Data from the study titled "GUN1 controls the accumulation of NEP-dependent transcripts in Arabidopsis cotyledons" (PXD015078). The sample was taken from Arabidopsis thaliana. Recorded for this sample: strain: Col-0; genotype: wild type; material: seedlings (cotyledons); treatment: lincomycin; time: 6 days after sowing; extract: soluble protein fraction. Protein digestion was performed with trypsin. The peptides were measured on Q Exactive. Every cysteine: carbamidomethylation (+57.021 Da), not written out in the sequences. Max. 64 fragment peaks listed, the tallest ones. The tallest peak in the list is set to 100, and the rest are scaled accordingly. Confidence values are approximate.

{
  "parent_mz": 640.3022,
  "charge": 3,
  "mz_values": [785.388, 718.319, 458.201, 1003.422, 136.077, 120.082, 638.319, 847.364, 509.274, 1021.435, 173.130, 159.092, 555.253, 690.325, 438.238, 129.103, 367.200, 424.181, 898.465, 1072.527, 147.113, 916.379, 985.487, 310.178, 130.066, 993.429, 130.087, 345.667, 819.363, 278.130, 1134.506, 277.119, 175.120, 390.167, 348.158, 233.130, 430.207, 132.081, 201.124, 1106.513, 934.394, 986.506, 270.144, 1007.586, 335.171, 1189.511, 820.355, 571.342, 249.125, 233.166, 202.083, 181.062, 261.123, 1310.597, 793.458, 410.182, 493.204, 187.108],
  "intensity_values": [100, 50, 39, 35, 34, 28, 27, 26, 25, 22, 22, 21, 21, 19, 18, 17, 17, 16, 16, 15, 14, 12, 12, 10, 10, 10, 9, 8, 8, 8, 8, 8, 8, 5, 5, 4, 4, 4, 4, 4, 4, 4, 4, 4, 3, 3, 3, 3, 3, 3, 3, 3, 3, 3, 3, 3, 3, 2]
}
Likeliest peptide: DRGEPYESSIFEAAGYK [confident, 99%]
Calculated mass: 1917.8745 Da
Share of listed intensity explained: 87%
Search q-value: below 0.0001
Observed mass: 1917.885 Da
Annotation: 120.082 = imm(F); 129.103 = y1-H2O; 130.087 = y1-NH3; 136.077 = imm(Y); 147.113 = y1; 173.130 = internal-SI-CO; 201.124 = internal-SI; 233.130 = internal-PY-CO; 249.125 = internal-FE-CO; 261.123 = internal-PY; 277.119 = internal-FE; 278.130 = b5^2; 310.178 = y2; 348.158 = internal-FEA; 367.200 = y3; 390.167 = internal-EPY; 424.181 = b7^2; 430.207 = a4; 438.238 = y4; 458.201 = b4; 509.274 = y5; 555.253 = b5; 638.319 = y6; 690.325 = a6; 718.319 = b6; 785.388 = y7; 819.363 = a7; 847.364 = b7; 898.465 = y8; 916.379 = b8-H2O; 934.394 = b8; 985.487 = y9; 993.429 = a9; 1003.422 = b9-H2O; 1021.435 = b9; 1072.527 = y10; 1106.513 = a10; 1134.506 = b10